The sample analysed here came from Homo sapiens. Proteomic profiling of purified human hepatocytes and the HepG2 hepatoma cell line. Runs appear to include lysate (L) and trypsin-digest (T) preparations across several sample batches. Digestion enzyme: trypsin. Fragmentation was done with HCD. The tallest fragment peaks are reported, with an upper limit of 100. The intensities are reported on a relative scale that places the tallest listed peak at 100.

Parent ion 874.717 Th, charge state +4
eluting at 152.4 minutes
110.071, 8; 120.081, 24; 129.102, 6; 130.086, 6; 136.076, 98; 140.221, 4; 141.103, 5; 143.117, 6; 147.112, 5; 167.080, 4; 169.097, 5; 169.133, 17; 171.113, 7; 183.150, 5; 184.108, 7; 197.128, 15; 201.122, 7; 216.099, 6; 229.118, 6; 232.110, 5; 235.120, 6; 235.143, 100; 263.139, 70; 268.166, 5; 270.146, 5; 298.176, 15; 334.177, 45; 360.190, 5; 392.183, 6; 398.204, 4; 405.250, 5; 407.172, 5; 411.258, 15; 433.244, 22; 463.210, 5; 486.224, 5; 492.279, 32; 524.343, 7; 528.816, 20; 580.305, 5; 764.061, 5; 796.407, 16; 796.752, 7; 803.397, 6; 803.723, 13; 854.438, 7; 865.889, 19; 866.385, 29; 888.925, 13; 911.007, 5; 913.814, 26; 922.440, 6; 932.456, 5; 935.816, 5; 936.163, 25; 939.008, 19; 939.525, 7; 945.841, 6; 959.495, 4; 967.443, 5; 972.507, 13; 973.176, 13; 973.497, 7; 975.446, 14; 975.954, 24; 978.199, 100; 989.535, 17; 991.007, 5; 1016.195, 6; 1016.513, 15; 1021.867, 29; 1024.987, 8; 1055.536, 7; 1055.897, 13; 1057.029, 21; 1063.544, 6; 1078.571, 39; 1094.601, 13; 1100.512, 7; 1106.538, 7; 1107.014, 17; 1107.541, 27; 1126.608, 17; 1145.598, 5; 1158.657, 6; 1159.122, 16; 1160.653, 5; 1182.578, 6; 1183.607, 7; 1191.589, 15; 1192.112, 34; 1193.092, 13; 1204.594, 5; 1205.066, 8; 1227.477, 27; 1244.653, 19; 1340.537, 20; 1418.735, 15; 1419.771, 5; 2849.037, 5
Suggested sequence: YVAVMPPHIGDQPLTGAYTVTLDGRGPSRVISK (90%)
Modified residues: none; Molecular formula: C156H251N43O46S; Calculated mass: 3494.8344 Da; Explained intensity: 45%; From protein: Flavin reductase (NADPH) (BLVRB, P30043); Protein positions: 146-178; Observed mass: 3494.839 Da; Residues the ladder does not order: Y1-V2, P7-I9, G10-D11, P13-L14, G16-T21, L22-D23, G24-S32
Matched peaks:
  110.071 imm(H)
  129.102 y1-18
  130.086 y1-17
  136.076 imm(Y)
  143.117 internal VA-28
  147.112 y1
  171.113 internal VA
  201.122 internal TV
  229.118 internal LD
  235.120 internal PH
  235.143 a2
  263.139 b2
  334.177 b3
  405.250 a4
  433.244 b4
  463.210 internal MPPH
  528.816 y10(2+)
  939.008 y18(2+)
  945.841 y27(3+)
  978.199 y28(3+)
  989.535 y19(2+)
  1021.867 y29(3+)
  1078.571 y31(3+)
  1094.601 y21(2+)
  1106.538 b21(2+)
  1158.657 y22(2+)
  1244.653 y24(2+)